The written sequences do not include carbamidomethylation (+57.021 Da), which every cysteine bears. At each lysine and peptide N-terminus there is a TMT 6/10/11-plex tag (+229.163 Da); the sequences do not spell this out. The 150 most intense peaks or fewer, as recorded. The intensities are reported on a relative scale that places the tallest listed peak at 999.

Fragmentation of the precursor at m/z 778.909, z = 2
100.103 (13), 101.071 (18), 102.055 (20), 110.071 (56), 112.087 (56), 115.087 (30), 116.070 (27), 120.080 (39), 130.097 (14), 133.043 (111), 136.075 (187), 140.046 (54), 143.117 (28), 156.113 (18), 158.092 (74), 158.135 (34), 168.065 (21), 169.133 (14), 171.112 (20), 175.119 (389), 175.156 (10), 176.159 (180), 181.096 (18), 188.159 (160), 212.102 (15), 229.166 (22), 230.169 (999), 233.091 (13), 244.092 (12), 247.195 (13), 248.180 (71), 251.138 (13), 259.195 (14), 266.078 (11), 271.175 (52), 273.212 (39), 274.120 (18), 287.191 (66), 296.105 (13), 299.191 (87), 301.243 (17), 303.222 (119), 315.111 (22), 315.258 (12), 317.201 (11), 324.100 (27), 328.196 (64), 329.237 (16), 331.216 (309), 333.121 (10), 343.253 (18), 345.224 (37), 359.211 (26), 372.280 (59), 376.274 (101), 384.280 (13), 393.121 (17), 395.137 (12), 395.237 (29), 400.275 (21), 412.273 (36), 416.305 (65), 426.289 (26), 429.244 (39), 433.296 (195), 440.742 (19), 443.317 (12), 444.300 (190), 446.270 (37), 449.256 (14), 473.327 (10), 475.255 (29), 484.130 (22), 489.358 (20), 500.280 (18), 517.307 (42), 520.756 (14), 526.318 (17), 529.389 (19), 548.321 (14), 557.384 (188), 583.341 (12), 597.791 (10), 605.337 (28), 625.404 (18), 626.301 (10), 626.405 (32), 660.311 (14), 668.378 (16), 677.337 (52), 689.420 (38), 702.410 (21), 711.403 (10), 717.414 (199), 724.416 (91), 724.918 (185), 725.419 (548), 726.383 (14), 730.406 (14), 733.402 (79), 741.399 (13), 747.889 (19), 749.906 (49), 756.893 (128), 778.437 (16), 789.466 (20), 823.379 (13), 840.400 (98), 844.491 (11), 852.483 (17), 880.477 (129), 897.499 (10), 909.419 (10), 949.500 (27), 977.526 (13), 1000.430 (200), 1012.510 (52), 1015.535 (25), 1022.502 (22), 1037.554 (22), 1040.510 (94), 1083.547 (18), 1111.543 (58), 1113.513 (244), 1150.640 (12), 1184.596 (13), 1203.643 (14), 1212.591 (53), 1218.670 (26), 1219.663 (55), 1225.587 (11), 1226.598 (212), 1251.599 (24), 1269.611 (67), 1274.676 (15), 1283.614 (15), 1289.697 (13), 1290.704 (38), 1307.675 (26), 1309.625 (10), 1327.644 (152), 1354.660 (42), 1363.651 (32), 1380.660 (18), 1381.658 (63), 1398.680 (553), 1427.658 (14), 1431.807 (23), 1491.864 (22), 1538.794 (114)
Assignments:
m/z 175.119: y1
m/z 345.224: y3
m/z 446.270: y4
m/z 517.307: y5
m/z 677.337: y6
m/z 840.400: y7
m/z 1000.430: y8
m/z 1113.513: y9
m/z 1226.598: y10
m/z 331.216: b1
m/z 444.300: b2
m/z 557.384: b3
m/z 717.414: b4
m/z 880.477: b5
m/z 1040.510: b6
m/z 1111.543: b7
m/z 1212.591: b8
m/z 1269.611: b9
m/z 158.092: y1-NH3
m/z 271.175: y2-NH3
m/z 328.196: y3-NH3
m/z 429.244: y4-NH3
m/z 500.280: y5-NH3
m/z 660.311: y6-NH3
m/z 823.379: y7-NH3
m/z 426.289: b2-H2O
m/z 1022.502: b6-H2O
m/z 1251.599: b9-H2O
m/z 303.222: a1
m/z 416.305: a2
m/z 529.389: a3
m/z 689.420: a4
m/z 852.483: a5
m/z 1012.510: a6
m/z 1083.547: a7
m/z 1184.596: a8
m/z 315.111: int(CAT-H2O)
m/z 333.121: int(CAT)
m/z 395.137: int(YCA)
m/z 484.130: int(CYC)
m/z 112.087: imm. R-NH3
m/z 133.043: imm. C(cam)
m/z 136.075: imm. Y
m/z 230.169: intact tag
First choice: TILCYCATGLR
ID confidence: confident, 99%
Modifications: only the fixed ones | Explained intensity: 50% | Bond coverage: 10 of 10 | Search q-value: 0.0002 | Source protein: Rhodanese domain-containing protein (NEMVEDRAFT_v1g244977, A7SFT7) | Species: Nematostella vectensis | Stretches of unproven order: none

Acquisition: Derived from Nematostella vectensis. Protease for the digest: trypsin. Acquisition was done on Q Exactive.